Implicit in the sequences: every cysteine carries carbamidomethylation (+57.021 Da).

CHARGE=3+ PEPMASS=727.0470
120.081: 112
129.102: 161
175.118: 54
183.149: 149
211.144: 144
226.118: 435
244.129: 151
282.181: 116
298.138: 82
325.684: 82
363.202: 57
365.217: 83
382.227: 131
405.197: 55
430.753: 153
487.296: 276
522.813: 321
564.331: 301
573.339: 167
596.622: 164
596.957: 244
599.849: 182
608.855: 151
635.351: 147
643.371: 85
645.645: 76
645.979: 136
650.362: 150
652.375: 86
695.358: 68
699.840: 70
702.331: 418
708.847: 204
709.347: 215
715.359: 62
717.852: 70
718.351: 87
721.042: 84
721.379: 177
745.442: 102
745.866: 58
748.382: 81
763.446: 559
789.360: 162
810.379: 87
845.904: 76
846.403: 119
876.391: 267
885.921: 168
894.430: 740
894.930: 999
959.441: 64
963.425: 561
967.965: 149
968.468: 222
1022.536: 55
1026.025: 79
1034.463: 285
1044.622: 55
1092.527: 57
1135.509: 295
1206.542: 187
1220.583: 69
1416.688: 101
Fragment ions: y1-H2O at 129.102; internal-LP-CO at 183.149; internal-LP at 211.144; internal-ATA-H2O at 226.118; internal-ATA at 244.129; internal-PLA at 282.181; internal-PAE at 298.138; b6++ at 325.684; b7++ at 382.227; y3 at 405.197; b8++ at 430.753; b9++ at 487.296; b10++ at 522.813; b11-H2O++ at 564.331; b11++ at 573.339; b12-H2O++ at 599.849; b12++ at 608.855; internal-PVSTHL at 635.351; b13-H2O++ at 643.371; b6 at 650.362; b13++ at 652.375; y14-H2O++ at 699.840; y6 at 702.331; y14++ at 708.847; y14++ isotope at 709.347; parent-H2O+++ at 721.042; parent-NH3+++ at 721.379; b7-H2O at 745.442; b7 at 763.446; y7 at 789.360; y8 at 876.391; y9 at 963.425; y20++ at 1026.025; y10 at 1034.463; b10 at 1044.622; y11 at 1135.509; y12 at 1206.542; y14 at 1416.688
Sequences that fit:
* KPVSTHLPLATASSSPAEEEK	high, 99%
PTMs: none; Formula: C94H155N25O34; Calculated mass: 2178.1168 Da; Precursor mass error: +1.1 ppm; Share of listed intensity explained: 64%; Neutral mass: 2178.119 Da; Residues whose order the peaks leave open: P2-H6, P16-E18, E19-K21

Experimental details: Experimental condition: run type: standard. Fragmentation | HCD. Sample: chemically synthesised peptides.